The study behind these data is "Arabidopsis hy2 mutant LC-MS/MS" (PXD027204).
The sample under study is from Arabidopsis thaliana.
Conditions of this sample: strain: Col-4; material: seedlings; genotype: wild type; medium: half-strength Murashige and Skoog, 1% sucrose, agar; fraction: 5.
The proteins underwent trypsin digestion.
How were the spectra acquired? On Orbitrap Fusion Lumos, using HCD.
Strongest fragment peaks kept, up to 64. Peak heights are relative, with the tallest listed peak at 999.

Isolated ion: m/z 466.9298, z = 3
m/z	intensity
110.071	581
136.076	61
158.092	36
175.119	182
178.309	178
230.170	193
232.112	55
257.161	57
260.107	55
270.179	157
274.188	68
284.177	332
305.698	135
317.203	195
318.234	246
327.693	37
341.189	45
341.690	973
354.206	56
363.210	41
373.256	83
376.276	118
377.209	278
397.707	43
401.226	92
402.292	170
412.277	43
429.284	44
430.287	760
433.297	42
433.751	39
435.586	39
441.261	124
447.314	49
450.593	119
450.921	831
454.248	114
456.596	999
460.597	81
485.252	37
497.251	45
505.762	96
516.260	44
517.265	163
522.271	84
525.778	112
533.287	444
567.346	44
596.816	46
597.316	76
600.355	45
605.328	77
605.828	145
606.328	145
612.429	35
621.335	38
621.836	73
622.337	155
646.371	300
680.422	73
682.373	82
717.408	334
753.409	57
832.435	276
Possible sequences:
#1 [TMT6plex]-SLHDALC[Carbamidomethyl]VVR: 0.99
Mods: a TMT 6/10/11-plex tag on the N-terminus and carbamidomethylation on C7
Theoretical neutral mass: 1397.7652 Da
Backbone bonds with an ion: 9 of 9
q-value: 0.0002
Residues the ladder does not order: none
What each peak is: 110.07 imm(H), 158.09 y1-NH3, 175.12 y1, 230.17 cleaved tag, 232.11 internal C[Carbamidomethyl]V-CO, 257.16 y2-NH3, 260.11 internal C[Carbamidomethyl]V, 274.19 y2, 284.18 b3 2+, 317.20 b1, 341.69 b4 2+, 373.26 y3, 377.21 b5 2+, 402.29 a2, 412.28 b2-H2O, 430.29 b2, 433.75 b6 2+, 485.25 y8 2+, 516.26 y4-NH3, 533.29 y4, 567.35 b3, 646.37 y5, 682.37 b4, 717.41 y6, 753.41 b5, 832.44 y7